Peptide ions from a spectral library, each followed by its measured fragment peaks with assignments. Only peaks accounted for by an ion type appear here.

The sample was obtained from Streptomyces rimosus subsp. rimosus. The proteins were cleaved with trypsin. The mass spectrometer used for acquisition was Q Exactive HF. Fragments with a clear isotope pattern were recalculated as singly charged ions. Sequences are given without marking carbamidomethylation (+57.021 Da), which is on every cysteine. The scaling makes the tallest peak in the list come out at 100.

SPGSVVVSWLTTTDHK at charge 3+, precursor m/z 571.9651
  129.103 | 18 = y1-H2O
  147.113 | 11 = y1
  157.098 | 33 = a2
  159.092 | 100 = immonium W
  185.093 | 24 = b2
  242.114 | 14 = b3
  266.162 | 17 = y2-H2O
  274.121 | 15 = internal SW
  284.173 | 47 = y2
  341.184 | 14 = internal PGSV
  410.204 | 13 = b5-H2O
  428.215 | 14 = b5
  440.255 | 22 = internal PGSVV
  500.248 | 16 = y4
  509.275 | 13 = b6-H2O
  527.283 | 19 = b6
  601.296 | 37 = y5
  626.352 | 16 = b7
  684.334 | 17 = y6-H2O
  695.375 | 19 = b8-H2O
  702.343 | 94 = y6
  713.380 | 15 = b8
  797.418 | 12 = y7-H2O
  815.428 | 42 = y7
  1001.506 | 17 = y8
  1088.535 | 23 = y9
How sure: 98%

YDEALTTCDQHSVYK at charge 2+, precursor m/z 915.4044
  129.102 | 7 = y1-H2O
  130.086 | 6 = y1-NH3
  136.076 | 37 = immonium Y
  147.113 | 14 = y1
  201.088 | 14 = internal EA
  245.078 | 14 = internal DE
  251.104 | 13 = a2
  279.098 | 56 = b2
  310.177 | 25 = y2
  316.115 | 44 = internal DEA
  408.142 | 50 = b3
  429.202 | 11 = internal DEAL
  479.179 | 47 = b4
  496.280 | 18 = y4
  619.787 | 5 = y10++
  633.343 | 15 = y5
  761.406 | 12 = y6
  776.358 | 6 = y13++
  876.422 | 9 = y7
  1036.454 | 26 = y8
  1137.505 | 38 = y9
  1220.542 | 11 = y10-H2O
  1238.552 | 100 = y10
  1351.639 | 15 = y11
  1422.670 | 6 = y12
How sure: 99%

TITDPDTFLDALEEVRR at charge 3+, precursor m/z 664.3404
  175.120 | 7 = y1
  187.145 | 52 = a2
  197.129 | 1 = b2-H2O
  201.124 | 3 = internal LD-CO
  213.087 | 3 = internal DP
  215.140 | 10 = b2
  217.083 | 1 = internal TD
  229.119 | 2 = internal LD
  314.136 | 3 = internal TDP
  358.162 | 2 = internal EEV
  559.334 | 2 = y4
  855.477 | 2 = y7-NH3
  872.500 | 16 = y7
  987.529 | 2 = y8
  1100.611 | 2 = y9
  1247.679 | 3 = y10
  1348.725 | 27 = y11
  1463.756 | 4 = y12
  1542.787 | 7 = y13-H2O
  1560.805 | 100 = y13
  1675.834 | 4 = y14
  1776.880 | 25 = y15
How sure: 99%

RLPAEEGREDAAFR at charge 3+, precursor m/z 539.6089
  120.081 | 21 = immonium F
  158.093 | 2 = y1-NH3
  175.120 | 11 = y1
  464.263 | 6 = y4
  567.327 | 5 = b5
  668.376 | 3 = a6
  696.370 | 4 = b6
  921.456 | 12 = y8
  1050.501 | 5 = y9
  1153.563 | 9 = b10
  1267.647 | 2 = a12
  1295.638 | 7 = b12
  1347.632 | 9 = y12
  1442.707 | 4 = b13
  1460.717 | 6 = y13
  1616.820 | 100 = prec
How sure: 99%